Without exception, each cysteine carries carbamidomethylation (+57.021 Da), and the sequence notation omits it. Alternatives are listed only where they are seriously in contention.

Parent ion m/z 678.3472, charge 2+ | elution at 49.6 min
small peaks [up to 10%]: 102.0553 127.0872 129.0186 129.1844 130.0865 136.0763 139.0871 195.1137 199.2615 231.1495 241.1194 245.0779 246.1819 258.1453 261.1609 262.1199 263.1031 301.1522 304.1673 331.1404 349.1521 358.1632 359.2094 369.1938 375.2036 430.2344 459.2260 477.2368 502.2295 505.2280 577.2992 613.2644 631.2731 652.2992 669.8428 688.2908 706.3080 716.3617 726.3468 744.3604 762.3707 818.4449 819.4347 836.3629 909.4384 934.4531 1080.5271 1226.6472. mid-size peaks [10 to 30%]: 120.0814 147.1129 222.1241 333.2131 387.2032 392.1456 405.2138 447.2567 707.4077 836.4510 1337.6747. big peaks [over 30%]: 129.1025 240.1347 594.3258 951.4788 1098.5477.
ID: EKFDEIFNSVK
Confidence in the match: 0.99
Alternative assignments: none found
Precursor mass error: +2.2 ppm | Backbone bonds with an ion: 10 of 10 | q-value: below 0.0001 | Source protein: Pyruvate, phosphate dikinase (ppdK, A0A0B7GVS2) | Residues: 156-166 | Order not fixed by the main ion series: none
Assigned peaks:
ion	m/z
y1	147.1129
y2	246.1819
y3	333.2131
y4	447.2567
y5	594.3258
y6	707.4077
y7	836.4510
y8	951.4788
y9	1098.5477
y10	1226.6472
b2	258.1453
b3	405.2138
b6	762.3707
b7	909.4384
y1-H2O	129.1025
y1-NH3	130.0865
y4-NH3	430.2344
y5-NH3	577.2992
y7-H2O	818.4449
y8-NH3	934.4531
b2-H2O	240.1347
b2-NH3	241.1194
b3-H2O	387.2032
b4-H2O	502.2295
b5-H2O	631.2731
b6-H2O	744.3604
a1	102.0553
int DE	245.0779
int IF	261.1609
int FN	262.1199
int FD	263.1031
int NSV	301.1522
int FNS-H2O	331.1404
int FNS	349.1521
int DEI	358.1632
int IFN	375.2036
int FDE	392.1456
int FDEI	505.2280
imm F	120.0814

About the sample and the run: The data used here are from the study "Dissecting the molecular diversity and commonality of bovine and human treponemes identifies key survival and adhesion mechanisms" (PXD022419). Conditions of this sample: organism: Treponema phagedenis; material: cell pellet. Cleaved with trypsin. Measured on Q Exactive.